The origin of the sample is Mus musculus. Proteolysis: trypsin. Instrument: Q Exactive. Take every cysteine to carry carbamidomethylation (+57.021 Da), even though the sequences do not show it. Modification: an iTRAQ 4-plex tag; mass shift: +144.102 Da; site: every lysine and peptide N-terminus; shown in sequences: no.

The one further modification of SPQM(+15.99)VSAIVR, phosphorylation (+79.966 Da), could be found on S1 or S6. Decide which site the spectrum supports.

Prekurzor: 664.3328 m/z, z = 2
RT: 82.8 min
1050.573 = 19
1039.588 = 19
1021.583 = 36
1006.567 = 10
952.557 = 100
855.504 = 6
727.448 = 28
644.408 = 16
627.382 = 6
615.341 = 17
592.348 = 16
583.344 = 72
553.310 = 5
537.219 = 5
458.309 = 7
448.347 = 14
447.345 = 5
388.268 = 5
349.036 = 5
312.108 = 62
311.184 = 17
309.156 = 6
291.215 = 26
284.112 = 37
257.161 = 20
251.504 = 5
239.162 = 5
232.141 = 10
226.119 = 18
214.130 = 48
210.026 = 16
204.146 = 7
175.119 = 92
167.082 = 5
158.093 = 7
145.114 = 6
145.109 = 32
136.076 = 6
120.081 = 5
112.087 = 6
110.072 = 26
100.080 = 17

A fit to b1+ at 312.108, b3+ at 537.219 and y6+ at 644.408 is obtained with S1 and not with S6. The modified site is S1, giving S(+79.97)PQM(+15.99)VSAIVR.

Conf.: very high, 99%
Assigned peaks:
y1+: 175.119
y4+: 458.309
y6+: 644.408
b1+: 312.108
b3+: 537.219
y1-NH3+: 158.093
y2-NH3+: 257.161
y6-NH3+: 627.382
y7-CH4SO+: 727.448
y8-CH4SO+: 855.504
y9-CH4SO+: 952.557
b2-H3PO4+: 311.184
a1+: 284.112
precursor-H3PO4++: 615.341
imm. R-NH3: 112.087
tag ion: 145.109